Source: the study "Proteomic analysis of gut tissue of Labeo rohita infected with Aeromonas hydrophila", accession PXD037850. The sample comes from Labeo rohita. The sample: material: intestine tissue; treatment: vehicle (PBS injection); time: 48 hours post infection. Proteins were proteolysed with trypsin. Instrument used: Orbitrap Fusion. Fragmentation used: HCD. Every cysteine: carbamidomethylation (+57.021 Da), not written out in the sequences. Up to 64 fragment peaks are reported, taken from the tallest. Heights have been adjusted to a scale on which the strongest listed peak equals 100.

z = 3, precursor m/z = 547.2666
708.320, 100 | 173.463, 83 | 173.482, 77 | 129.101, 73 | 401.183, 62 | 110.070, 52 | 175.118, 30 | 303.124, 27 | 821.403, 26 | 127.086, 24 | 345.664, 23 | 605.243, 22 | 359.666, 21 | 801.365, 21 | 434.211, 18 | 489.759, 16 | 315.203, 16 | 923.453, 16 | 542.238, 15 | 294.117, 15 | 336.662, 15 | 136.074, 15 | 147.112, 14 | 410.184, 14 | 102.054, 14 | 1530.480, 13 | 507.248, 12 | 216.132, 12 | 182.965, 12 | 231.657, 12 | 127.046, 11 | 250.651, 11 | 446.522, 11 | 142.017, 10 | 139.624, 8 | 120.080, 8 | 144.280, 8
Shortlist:
1. HADHGSLTLGGSGTSSR, probable, 90%
Precursor error: +4.2 ppm
Intensity explained: 45%
Bond coverage: 6 of 16
Taxon: Labeo rohita
Measured neutral mass: 1638.778 Da
Residues whose order the peaks leave open: H1-S6, G10-S12, G13-S16
Assigned peaks: 110.070 -> imm H, 175.118 -> y_1, 294.117 -> b_6-18^2, 303.124 -> b_6^2, 345.664 -> y_8-18^2, 359.666 -> b_7^2, 401.183 -> b_8-18^2, 410.184 -> b_8^2, 507.248 -> y_5, 605.243 -> b_6, 708.320 -> y_8, 801.365 -> b_8-18, 821.403 -> y_9